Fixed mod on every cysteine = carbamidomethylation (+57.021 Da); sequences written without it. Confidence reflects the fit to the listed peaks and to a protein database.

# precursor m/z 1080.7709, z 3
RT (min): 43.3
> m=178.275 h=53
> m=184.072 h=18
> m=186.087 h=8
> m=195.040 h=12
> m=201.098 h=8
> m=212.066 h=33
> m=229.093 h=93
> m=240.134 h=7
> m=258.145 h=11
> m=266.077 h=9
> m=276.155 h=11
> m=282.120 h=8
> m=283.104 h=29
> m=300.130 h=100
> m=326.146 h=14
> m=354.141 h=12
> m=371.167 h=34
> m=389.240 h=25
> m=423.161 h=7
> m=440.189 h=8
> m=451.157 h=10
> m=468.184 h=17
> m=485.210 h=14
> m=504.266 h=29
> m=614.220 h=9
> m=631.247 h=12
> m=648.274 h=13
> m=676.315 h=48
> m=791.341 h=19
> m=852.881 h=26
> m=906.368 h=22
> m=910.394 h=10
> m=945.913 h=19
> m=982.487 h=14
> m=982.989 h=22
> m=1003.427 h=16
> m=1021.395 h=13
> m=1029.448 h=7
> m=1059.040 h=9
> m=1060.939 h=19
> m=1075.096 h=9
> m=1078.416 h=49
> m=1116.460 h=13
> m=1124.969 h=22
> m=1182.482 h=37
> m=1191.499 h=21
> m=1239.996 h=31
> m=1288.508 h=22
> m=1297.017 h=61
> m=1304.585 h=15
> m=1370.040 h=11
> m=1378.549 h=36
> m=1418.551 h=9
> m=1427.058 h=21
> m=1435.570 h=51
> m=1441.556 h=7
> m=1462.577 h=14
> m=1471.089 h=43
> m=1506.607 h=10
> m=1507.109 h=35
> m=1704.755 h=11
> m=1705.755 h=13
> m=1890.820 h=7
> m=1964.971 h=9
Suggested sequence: NNAANYNDDQDDADERDLLGDDDGDDLEK
Certainty: almost certain, 99%
Formula: C127H190N38O62
Intensity explained: 82%
Cleavages seen: 23 of 28
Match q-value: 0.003
Protein match: DNA replication licensing factor MCM3 (MCM3, P24279)
Species: Saccharomyces cerevisiae
Peptide ends: one end was not made by the enzyme
Residues the ladder does not order: E15-D17, G24-D25, E28-K29
What each peak is:
276.16  y2
389.24  y3
504.27  y4
676.32  y6
791.34  y7
906.37  y8
1021.40  y9
1078.42  y10
1191.50  y11
1304.59  y12
1704.76  y15
852.88  y15²⁺
910.39  y16²⁺
1890.82  y17
945.91  y17²⁺
1003.43  y18²⁺
1060.94  y19²⁺
1124.97  y20²⁺
1182.48  y21²⁺
1240.00  y22²⁺
1297.02  y23²⁺
1378.55  y24²⁺
1435.57  y25²⁺
1471.09  y26²⁺
1506.61  y27²⁺
229.09  b2
300.13  b3
371.17  b4
485.21  b5
648.27  b6
258.15  y2-H2O
1116.46  y20-NH3²⁺
1288.51  y23-NH3²⁺
1370.04  y24-NH3²⁺
1427.06  y25-NH3²⁺
1462.58  y26-NH3²⁺
212.07  b2-NH3
282.12  b3-H2O
283.10  b3-NH3
354.14  b4-NH3
468.18  b5-NH3
631.25  b6-NH3
201.10  a2
1075.10  prec-NH3³⁺
186.09  NA internal
1705.76  y15 isotope

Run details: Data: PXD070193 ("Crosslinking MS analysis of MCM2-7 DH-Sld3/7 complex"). The sample analysed here came from Saccharomyces cerevisiae. Proteins were digested with trypsin. Which instrument? Orbitrap Fusion Lumos.